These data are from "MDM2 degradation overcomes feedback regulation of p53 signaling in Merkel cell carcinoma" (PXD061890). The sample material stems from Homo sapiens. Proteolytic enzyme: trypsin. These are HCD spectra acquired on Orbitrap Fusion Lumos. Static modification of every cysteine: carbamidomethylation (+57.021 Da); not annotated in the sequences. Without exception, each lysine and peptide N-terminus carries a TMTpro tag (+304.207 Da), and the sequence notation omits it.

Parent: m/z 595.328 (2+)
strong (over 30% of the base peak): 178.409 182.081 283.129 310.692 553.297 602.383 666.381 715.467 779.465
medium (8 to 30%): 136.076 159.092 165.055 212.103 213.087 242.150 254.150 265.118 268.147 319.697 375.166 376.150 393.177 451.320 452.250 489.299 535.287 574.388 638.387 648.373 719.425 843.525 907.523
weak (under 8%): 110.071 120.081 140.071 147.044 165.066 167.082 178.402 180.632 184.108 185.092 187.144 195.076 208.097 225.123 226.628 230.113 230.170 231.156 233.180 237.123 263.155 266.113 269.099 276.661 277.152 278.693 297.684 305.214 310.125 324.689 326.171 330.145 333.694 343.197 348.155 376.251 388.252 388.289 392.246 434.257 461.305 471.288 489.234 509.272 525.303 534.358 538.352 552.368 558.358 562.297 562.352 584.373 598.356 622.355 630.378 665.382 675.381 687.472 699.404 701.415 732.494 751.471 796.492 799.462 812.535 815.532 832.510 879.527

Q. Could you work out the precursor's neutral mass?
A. (m/z − 1.00728) × 2 = 1188.641 Da.

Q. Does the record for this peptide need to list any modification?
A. Yes. Present: oxidation on M1.

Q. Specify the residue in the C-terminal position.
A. Y = tyrosine.

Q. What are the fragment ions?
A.
136.076,imm. Y
182.081,y1
212.103,int QT-H2O
230.113,int QT
242.150,int LQ
265.118,y2-H2O
283.129,y2
305.214,tag ion
343.197,int LQT
393.177,y3-H2O
452.250,b1
489.299,b2-CH4SO
525.303,a2
535.287,b2-H2O
553.297,b2
602.383,b3-CH4SO
638.387,a3
648.373,b3-H2O
666.381,b3
715.467,b4-CH4SO
751.471,a4
779.465,b4
843.525,b5-CH4SO
879.527,a5
907.523,b5

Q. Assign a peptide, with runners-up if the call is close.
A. M[Oxidation]TILQTY
Match confidence: almost certain

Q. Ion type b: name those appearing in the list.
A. b1, b2, b3, b4 and b5.

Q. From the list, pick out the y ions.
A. y1 and y2.